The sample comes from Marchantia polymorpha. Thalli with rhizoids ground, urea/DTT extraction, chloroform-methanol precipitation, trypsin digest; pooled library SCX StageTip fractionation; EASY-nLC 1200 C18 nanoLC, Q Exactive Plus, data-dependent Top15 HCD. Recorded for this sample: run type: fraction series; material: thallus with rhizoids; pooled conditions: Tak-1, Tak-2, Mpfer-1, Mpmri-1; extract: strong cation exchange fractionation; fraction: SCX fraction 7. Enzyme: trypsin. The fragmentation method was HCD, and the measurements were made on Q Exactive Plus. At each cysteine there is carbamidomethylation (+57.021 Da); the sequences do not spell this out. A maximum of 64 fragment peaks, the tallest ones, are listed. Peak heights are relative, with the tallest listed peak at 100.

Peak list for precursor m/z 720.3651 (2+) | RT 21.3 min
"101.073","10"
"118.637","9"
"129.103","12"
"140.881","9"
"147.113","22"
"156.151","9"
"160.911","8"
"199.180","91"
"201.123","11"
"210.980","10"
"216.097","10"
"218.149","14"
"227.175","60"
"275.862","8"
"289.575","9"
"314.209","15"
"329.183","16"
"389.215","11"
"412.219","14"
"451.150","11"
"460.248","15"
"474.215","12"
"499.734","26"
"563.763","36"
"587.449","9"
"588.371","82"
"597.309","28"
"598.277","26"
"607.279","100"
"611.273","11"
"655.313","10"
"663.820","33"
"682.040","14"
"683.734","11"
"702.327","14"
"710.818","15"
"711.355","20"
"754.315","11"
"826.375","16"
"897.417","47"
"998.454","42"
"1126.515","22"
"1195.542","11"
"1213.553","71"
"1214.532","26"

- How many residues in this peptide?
  It contains 15 residues.

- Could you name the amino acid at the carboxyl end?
  K = lysine.

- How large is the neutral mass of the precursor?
  Result 1438.716 Da; calc: (m/z − 1.00728) × 2.

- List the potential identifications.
  1. LLSGATANDHAGNAK	secure

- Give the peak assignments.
  129.103 (y1-H2O), 147.113 (y1), 199.180 (a2), 201.123 (y2-NH3), 216.097 (internal-SGA), 218.149 (y2), 227.175 (b2), 314.209 (b3), 329.183 (internal-LSGA), 389.215 (y4), 460.248 (y5), 499.734 (y10++), 563.763 (y12++), 597.309 (y6), 598.277 (y13-H2O++), 607.279 (y13++), 655.313 (y14-NH3++), 663.820 (y14++), 711.355 (p-H2O++), 826.375 (y8), 897.417 (y9), 998.454 (y10), 1126.515 (y12), 1195.542 (y13-H2O), 1213.553 (y13)

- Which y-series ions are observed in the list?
  y1, y2, y4, y5, y6, y8, y9, y10, y12, y13 and y14.

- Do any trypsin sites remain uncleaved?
  Count: 0.